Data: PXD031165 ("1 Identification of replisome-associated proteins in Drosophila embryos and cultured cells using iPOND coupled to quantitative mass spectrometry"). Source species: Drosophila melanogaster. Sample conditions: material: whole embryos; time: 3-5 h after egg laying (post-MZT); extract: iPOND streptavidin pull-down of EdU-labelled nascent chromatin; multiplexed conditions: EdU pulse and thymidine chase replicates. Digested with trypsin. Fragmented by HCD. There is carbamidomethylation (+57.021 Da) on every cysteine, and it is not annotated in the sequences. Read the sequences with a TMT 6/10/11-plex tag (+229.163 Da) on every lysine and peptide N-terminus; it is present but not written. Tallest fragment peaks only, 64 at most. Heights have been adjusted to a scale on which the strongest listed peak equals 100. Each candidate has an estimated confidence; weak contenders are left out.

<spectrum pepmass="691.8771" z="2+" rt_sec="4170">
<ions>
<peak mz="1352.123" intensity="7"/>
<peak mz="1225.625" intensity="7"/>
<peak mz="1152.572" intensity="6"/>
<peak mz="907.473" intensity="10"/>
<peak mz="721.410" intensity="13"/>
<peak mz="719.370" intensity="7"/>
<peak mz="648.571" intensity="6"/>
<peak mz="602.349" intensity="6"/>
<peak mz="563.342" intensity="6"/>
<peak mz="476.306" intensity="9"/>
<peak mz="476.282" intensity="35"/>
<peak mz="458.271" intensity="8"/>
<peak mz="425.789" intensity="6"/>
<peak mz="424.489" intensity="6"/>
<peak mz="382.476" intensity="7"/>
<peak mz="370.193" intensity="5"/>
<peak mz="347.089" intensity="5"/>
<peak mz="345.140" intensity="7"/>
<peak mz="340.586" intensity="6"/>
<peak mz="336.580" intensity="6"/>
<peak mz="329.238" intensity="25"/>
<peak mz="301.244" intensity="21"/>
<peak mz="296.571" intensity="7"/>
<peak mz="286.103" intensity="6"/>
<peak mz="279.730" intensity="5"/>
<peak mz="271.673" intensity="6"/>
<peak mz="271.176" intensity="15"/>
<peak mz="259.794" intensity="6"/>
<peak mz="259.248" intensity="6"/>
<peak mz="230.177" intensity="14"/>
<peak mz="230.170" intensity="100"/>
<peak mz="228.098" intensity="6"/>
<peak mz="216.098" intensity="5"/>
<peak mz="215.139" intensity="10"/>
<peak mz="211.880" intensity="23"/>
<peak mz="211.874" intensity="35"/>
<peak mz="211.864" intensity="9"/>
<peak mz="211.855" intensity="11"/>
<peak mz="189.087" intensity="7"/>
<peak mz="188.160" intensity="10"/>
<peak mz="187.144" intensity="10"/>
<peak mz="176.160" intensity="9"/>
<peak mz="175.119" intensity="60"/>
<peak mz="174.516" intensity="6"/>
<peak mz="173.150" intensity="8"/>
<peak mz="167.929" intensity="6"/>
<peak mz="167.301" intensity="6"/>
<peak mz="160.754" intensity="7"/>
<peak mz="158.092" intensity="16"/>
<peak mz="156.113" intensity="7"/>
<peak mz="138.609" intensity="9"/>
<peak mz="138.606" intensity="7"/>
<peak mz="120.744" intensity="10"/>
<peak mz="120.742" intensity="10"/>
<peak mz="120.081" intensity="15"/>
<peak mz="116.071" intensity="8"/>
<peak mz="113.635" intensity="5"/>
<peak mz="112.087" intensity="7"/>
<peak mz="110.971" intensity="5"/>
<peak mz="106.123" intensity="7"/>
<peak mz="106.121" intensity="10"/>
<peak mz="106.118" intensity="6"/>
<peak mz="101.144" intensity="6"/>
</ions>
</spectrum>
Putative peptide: VFSTGADSTIR - high
Mods: only the fixed ones
Calculated monoisotopic mass: 1381.7404 Da
Share of listed intensity explained: 48%
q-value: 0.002
Protein: Ribosome biogenesis protein BOP1 homolog (CG5033, Q7K0Y1)
Taxon: Drosophila melanogaster
Neutral mass: 1381.740 Da
Specificity: one end was not made by the enzyme
Explained peaks:
* 175.119 = y1 +R
* 476.282 = y4 +STI
* 719.370 = y7 +GAD
* 329.238 = b1 +V
* 476.306 = b2 +F
* 563.342 = b3 +S
* 721.410 = b5 +TG
* 907.473 = b7 +AD
* 158.092 = y1-NH3
* 271.176 = y2-NH3
* 458.271 = y4-H2O
* 301.244 = a1
* 345.140 = TGAD internal
* 112.087 = imm(R-NH3)
* 120.081 = imm(F)
* 230.170 = whole tag